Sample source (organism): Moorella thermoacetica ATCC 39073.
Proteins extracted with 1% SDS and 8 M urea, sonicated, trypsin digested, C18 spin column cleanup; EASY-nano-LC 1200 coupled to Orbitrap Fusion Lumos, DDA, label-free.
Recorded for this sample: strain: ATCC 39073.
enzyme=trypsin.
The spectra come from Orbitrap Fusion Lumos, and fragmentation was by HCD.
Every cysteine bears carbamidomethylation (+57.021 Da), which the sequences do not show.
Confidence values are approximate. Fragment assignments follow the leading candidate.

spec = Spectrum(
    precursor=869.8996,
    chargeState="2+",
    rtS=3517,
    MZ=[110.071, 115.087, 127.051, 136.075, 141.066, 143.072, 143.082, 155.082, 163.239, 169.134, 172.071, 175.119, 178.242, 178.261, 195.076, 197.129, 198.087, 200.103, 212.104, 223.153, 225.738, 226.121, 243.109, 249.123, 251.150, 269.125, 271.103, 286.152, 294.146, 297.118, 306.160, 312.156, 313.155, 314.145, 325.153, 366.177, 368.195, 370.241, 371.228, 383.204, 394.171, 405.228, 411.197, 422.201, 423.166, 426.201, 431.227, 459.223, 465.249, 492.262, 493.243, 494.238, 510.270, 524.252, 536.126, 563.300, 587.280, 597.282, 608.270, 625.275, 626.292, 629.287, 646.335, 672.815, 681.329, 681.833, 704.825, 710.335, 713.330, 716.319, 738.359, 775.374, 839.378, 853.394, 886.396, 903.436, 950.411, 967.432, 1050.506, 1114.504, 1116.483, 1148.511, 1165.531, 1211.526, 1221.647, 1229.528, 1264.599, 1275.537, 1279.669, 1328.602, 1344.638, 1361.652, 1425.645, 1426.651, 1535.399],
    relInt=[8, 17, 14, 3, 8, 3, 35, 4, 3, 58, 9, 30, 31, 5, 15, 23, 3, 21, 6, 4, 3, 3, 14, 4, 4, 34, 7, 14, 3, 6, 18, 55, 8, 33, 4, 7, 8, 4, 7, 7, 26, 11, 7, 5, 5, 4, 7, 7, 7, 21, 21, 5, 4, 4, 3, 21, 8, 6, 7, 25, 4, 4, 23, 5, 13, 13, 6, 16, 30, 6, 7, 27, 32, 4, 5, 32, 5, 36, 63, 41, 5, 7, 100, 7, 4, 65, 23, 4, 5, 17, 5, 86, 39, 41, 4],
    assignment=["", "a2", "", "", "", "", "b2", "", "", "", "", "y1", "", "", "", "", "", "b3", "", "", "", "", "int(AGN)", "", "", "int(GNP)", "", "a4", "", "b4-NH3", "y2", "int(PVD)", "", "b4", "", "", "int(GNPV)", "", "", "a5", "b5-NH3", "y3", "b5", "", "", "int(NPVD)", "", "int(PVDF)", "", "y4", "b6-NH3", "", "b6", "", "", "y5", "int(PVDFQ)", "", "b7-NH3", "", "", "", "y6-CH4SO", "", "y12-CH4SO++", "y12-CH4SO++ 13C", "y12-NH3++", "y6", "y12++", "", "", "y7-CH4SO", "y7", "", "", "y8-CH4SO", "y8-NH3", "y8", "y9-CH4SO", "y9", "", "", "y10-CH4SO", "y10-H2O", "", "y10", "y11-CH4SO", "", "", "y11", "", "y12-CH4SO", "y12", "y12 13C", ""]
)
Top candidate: AAGNPVDFQEM[+15.9949]ASVMR, very strong
Elemental formula: C72H115N21O25S2
Calculated mass: 1737.7814 Da
Share of listed intensity explained: 75%
Backbone bonds with an ion: 14 of 15
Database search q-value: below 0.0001
Order taken from the database: none